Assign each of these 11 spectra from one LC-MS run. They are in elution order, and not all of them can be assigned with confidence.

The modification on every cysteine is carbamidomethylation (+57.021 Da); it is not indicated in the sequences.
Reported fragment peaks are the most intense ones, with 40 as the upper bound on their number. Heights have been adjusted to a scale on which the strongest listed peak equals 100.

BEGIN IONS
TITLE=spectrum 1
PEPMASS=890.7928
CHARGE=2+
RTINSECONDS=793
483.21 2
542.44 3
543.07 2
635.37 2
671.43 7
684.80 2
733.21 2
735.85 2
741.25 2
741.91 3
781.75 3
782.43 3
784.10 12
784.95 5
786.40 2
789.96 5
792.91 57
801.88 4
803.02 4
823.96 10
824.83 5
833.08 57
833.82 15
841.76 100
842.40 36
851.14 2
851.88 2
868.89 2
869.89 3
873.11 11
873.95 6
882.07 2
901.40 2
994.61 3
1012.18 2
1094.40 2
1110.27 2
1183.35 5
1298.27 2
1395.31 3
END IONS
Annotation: b4 483.21 | y4 542.44 | y5 671.43 | y12-H3PO4^2 741.25 | b7-H3PO4 782.43 | y6 786.40 | y13^2 833.82 | precursor-H3PO4^2 841.76 | b9-H3PO4 1012.18 | b9 1110.27 | y9 1183.35 | b11 1395.31
ID: NSNS(ph)DS(ph)DDDERPNR
Match confidence: near certain, 98%
Modifications: phosphorylation on S4 and phosphorylation on S6
Elemental formula: C59H95N23O37P2
Precursor error: -1.3 ppm
Stretches of unproven order: S2-S4, S6-D8, P12-R14

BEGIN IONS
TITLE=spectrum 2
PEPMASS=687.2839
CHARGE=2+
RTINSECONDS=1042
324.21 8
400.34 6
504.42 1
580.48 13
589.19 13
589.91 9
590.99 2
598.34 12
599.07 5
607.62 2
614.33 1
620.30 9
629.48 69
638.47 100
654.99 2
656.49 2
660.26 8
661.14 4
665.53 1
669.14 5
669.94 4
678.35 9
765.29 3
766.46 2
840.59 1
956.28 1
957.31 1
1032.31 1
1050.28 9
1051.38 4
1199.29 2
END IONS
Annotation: b2 324.21 | y3 400.34 | y5-H2O 580.48 | y5 598.34 | precursor-H3PO4^2 638.47 | y6 765.29 | y6 M+1 766.46 | b8-H2O 956.28 | y9 1050.28 | y9 M+1 1051.38
ID: RS(ph)PTSS(ph)PTPQR
Match confidence: toss-up, 45%
Next best: RS(ph)PTSSPT(ph)PQR (long shot, 35%)

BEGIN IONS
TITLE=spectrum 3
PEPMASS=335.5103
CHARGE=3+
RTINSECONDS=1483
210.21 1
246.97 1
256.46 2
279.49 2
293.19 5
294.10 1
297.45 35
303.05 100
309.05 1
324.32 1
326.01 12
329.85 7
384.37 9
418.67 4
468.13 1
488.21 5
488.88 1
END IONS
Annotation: y4^2 303.05 | precursor-H2O^3 329.85
ID: GVMLWGWR
Match confidence: likely, 65%

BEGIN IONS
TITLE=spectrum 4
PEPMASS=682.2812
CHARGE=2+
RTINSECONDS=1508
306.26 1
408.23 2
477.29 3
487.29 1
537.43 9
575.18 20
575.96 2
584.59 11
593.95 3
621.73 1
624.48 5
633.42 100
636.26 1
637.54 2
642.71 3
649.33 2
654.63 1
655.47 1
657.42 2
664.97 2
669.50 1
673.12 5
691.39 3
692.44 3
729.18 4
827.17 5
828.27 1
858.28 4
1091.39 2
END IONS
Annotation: b4-H3PO4 408.23 | y5 537.43 | b5-H3PO4 575.18 | precursor-H3PO4^2 633.42 | b5 673.12 | y7 691.39 | b7-H3PO4 729.18 | b7 827.17 | b7 M+1 828.27 | y8 858.28 | b11-H3PO4 1091.39
ID: (pyro)-QRS(ph)AS(ph)PGPPPAR
Match confidence: very likely, 90%
Modifications: cyclisation to pyroglutamate on the N-terminus, phosphorylation on S3 and phosphorylation on S5
Elemental formula: C51H84N18O22P2
Precursor error: -0.3 ppm
Stretches of unproven order: Q1-A4, P6-G7, P8-R12

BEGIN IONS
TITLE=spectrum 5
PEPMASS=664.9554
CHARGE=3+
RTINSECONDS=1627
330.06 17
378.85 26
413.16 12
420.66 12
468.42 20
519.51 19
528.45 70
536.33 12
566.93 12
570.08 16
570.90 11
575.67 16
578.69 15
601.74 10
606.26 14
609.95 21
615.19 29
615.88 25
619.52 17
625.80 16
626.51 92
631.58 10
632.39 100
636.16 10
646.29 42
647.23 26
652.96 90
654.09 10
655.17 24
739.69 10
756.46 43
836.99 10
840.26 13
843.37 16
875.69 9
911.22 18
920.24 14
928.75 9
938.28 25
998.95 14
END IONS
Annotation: y8^2 378.85 | b8-H3PO4^2 420.66 | y11^2 528.45 | b10-H2O^2 566.93 | b10^2 575.67 | y12^2 578.69 | b11^2 619.52 | precursor-H3PO4^3 632.39 | y13^2 636.16 | b14^2 or b15-H3PO4^2 739.69 | y8 756.46 | b8-H3PO4 840.26 | y9 843.37 | b17^2 875.69 | y17^2 911.22 | b8-H2O 920.24 | b8 938.28
ID: TAS(ph)RPEDTPDSPSGPSSPK
Match confidence: likely, 80%
Next best: T(ph)ASRPEDTPDSPSGPSSPK (long shot, 20%)

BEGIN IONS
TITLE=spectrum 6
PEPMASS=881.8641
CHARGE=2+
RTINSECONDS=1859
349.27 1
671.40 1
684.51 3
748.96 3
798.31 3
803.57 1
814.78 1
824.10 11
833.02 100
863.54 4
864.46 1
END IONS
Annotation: y3 349.27 | y12^2 684.51 | y13^2 748.96 | y14^2 798.31 | precursor-H3PO4^2 833.02
ID: S(ph)VEMTEDDKVAESSR
Match confidence: very likely, 85%
Modifications: phosphorylation on S1
Elemental formula: C66H112N19O33PS
Precursor error: +0.5 ppm
Stretches of unproven order: M4-E12, S13-R15

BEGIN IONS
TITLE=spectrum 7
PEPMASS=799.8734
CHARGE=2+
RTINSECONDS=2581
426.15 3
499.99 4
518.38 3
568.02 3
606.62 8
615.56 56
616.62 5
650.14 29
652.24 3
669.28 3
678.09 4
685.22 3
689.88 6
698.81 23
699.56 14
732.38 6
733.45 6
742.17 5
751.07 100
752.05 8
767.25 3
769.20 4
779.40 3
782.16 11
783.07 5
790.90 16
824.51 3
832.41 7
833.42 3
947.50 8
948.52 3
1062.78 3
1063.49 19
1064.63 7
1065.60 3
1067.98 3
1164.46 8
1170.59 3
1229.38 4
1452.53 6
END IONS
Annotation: b5-H3PO4 426.15 | y12-H2O^2 606.62 | y12^2 615.56 | y13-H3PO4^2 650.14 | b6 652.24 | b7-H3PO4 669.28 | y7 685.22 | y13^2 698.81 | precursor-H3PO4^2 751.07 | b7 767.25 | precursor-H2O^2 790.90 | y8 832.41 | y8 M+1 833.42 | y9 947.50 | y9 M+1 948.52 | b14 1452.53
ID: SDS(ph)PGKDFGPTLGLK
Match confidence: near certain, 99%
Modifications: phosphorylation on S3
Elemental formula: C67H108N17O26P
Precursor error: -4.2 ppm
Stretches of unproven order: S1-D2, P4-K6, G9-L14

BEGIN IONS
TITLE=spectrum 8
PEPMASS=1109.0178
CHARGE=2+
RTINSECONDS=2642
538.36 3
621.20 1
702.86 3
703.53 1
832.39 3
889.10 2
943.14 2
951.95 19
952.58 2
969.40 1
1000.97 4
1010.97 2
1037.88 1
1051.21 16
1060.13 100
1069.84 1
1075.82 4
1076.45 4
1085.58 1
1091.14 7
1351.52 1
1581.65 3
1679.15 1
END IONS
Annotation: y4 538.36 | y12^2 702.86 | y15^2 832.39 | y16^2 889.10 | y18-H3PO4^2 951.95 | b9 969.40 | y18^2 1000.97 | precursor-H3PO4^2 1060.13 | b16-H3PO4 1581.65
ID: TDGS(ph)ISGDRQPVTVADYISR
Match confidence: very likely, 85%
Modifications: phosphorylation on S4
Elemental formula: C89H146N27O37P
Precursor error: +4.5 ppm
Stretches of unproven order: T1-D2, G3-S4, S6-D8, Q10-D16, Y17-R20

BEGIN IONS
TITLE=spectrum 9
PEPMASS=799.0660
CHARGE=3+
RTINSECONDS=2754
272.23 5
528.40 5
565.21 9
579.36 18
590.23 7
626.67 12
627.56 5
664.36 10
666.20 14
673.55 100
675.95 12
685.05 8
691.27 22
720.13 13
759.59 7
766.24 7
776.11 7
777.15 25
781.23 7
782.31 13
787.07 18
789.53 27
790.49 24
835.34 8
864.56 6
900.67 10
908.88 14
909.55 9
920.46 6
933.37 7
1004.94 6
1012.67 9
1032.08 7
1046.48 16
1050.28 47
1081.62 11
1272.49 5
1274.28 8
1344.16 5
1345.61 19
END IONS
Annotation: b11-H2O^2 565.21 | y5 579.36 | b13-H3PO4^2 626.67 | b6 or y12-H2O^2 664.36 | b13-H2O^2 666.20 | y12^2 673.55 | b7-NH3 776.11 | b8 864.56 | b17^2 or b18-H3PO4^2 908.88 | b9-H2O 933.37 | y9 1046.48 | b10 1050.28 | b20^2 1081.62 | y12 1345.61
ID: SAVKT(ph)PEASVPTTPELQPFTSK
Match confidence: likely, 65%
Next best: S(ph)AVKTPEASVPTTPELQPFTSK (long shot, 20%)

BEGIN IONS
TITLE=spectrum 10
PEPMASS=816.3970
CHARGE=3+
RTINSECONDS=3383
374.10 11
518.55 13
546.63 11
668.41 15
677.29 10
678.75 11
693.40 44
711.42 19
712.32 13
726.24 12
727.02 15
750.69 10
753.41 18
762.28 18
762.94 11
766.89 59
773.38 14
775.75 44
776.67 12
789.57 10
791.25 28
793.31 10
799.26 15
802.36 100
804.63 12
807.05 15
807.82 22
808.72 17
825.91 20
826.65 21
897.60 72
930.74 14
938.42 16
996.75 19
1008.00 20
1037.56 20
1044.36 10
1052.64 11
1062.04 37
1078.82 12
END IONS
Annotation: b11-H3PO4^2 677.29 | y12^2 693.40 | y6-H2O 711.42 | b11^2 or b5-H2O 726.24 | b12-H2O^2 766.89 | b12^2 775.75 | b13-H2O^2 802.36 | y7 826.65 | y8 897.60 | y9 996.75 | b17^2 1037.56
ID: KTWT(ph)FCGTPEYVAPEIILNK
Match confidence: long shot, 35%
Next best: KT(ph)WTFCGTPEYVAPEIILNK (long shot, 30%); KTWTFCGT(ph)PEYVAPEIILNK (long shot, 20%)

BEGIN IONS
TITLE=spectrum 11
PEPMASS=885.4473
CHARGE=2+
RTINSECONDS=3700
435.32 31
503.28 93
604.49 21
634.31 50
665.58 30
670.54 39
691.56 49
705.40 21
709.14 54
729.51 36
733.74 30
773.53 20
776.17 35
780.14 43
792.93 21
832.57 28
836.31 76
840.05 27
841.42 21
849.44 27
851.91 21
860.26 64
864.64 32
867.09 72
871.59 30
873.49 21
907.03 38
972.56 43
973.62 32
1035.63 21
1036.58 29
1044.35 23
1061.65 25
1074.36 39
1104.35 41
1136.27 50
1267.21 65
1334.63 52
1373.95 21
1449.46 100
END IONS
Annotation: y4 503.28 | y5 634.31 | b6 709.14 | y13^2 773.53 | b7 780.14 | y9-NH3 1044.35 | b10 1136.27 | b11 1267.21 | b13-H2O 1449.46
ID: (pyro)-QLQEQVAQDLMSLQR
Match confidence: very likely, 90%
Modifications: cyclisation to pyroglutamate on the N-terminus
Elemental formula: C74H124N22O26S
Precursor error: +1.3 ppm
Stretches of unproven order: Q1-L2, Q3-V6, Q8-L10, S12-R15

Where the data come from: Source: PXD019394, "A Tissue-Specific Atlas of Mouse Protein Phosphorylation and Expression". Species of origin: Mus musculus. The sample: run type: fraction series; material: testis; extract: phosphopeptides, SCX-IMAC enrichment; fraction: 7. Enzymatic digestion was performed using trypsin. MS/MS on LTQ Orbitrap, fragmentation by CID. Fragment masses are of low resolution, good to about 0.5 m/z.